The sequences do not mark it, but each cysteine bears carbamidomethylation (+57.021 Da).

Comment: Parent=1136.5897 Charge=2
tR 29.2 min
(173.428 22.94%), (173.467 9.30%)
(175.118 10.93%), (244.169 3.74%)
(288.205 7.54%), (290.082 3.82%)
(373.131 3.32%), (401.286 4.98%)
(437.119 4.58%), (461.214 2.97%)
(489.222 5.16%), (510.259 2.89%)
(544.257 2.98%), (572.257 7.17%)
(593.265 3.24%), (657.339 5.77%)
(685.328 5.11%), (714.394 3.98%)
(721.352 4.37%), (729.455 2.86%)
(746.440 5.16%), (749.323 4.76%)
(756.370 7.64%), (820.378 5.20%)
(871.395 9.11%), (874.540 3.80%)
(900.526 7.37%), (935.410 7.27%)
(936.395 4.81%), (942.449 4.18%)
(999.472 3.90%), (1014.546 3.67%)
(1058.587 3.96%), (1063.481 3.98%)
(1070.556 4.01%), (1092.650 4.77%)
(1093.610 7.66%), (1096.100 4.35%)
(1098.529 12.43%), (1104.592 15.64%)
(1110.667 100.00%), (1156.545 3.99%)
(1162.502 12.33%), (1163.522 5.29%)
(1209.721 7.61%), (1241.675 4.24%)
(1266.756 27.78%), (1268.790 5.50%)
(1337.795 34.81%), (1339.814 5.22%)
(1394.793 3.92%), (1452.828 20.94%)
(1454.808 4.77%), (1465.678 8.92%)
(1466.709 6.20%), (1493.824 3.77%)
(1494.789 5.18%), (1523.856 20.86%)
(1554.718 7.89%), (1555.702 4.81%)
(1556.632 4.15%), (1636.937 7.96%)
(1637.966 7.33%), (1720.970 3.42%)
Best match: KACEM(ox)LADAGVPLGNQTVLLR (0.99)
Modified residues: oxidation on M5 | Monoisotopic mass: 2271.1715 Da | Share of listed intensity explained: 61% | From protein: L-lysine 2,3-aminomutase (kamA, Q8RHX4) | Residues: 245-265 | Species: Fusobacterium nucleatum | Neutral mass: 2271.165 Da | Order not shown by the fragments: K1-M5, P12-L13, G14-N15, Q16-V18
Peak assignments:
y10: 1110.667
y13: 1337.795
y12: 1266.756
y14: 1452.828
y15: 1523.856
precursor-CH4SO²⁺: 1104.592
b11-CH4SO: 1098.529
b11: 1162.502
y1: 175.118
b8-CH4SO: 871.395
y16: 1636.937
b7-CH4SO: 756.370
y11: 1209.721
y2: 288.205
y8: 900.526
b8: 935.410
b7: 820.378
y3: 401.286
y10-H2O: 1092.650
b6: 749.323
CEM(ox) internal: 437.119
CE internal: 290.082
y6: 729.455

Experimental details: Species of origin: Fusobacterium nucleatum subsp. nucleatum ATCC 23726. Conditions of this sample: strain: ATCC 23726. The protein sample was treated with trypsin for digestion. These are HCD spectra acquired on Orbitrap Fusion.